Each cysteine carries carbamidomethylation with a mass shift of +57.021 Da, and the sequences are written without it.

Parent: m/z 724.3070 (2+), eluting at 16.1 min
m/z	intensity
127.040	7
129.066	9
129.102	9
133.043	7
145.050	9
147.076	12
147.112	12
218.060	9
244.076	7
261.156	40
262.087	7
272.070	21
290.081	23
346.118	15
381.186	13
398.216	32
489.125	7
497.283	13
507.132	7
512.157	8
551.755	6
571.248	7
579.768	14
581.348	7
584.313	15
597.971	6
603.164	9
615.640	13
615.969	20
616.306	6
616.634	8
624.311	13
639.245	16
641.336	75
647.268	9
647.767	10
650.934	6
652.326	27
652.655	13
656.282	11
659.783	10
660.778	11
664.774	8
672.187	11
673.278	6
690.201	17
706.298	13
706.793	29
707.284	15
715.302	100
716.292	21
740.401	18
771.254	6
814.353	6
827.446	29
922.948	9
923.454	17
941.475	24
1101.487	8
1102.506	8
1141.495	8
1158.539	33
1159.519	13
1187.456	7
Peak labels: 147.112 y(1) +K, 261.156 y(2) +N, 398.216 y(3) +H, 497.283 y(4) +V, 584.313 y(5) +S, 641.336 y(6) +G, 740.401 y(7) +V, 827.446 y(8) +S, 941.475 y(9) +N, 1158.539 y(11) +GC, 579.768 y(11)^2, 659.783 y(12)^2 +C, 290.081 b(2) +EC, 507.132 b(4) +GC, 1187.456 b(11), 129.102 y(1)-H2O, 381.186 y(3)-NH3, 624.311 y(6)-NH3, 1141.495 y(11)-NH3, 571.248 y(11)-NH3^2, 272.070 b(2)-H2O, 489.125 b(4)-H2O, 603.164 b(5)-H2O, 690.201 b(6)-H2O, 262.087 a(2), 715.302 parent-H2O^2, 218.060 internal-CG, 133.043 imm(C(cam))
Candidate: ECGCNSVGSVHNK (confidence 0.99)
Chemical formula: C55H90N20O22S2 | Calculated mass: 1446.5980 Da | Precursor mass error: +1.0 ppm | Intensity explained: 59% | Bond coverage: 11 of 12 | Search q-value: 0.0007 | Protein: Uncharacterized protein (WBGene00104946, A0A8R1YFW3) | Location: 518-530

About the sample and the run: The study covers Caenorhabditis briggsae and Pristionchus pacificus. Conditions of this sample: material: whole animals (gravid adults); genotype: wild type; treatment: IgG control (rabbit IgG); time: adult; extract: immunoprecipitation. Digestion enzyme: trypsin. Instrument and fragmentation method: Q Exactive Plus, HCD.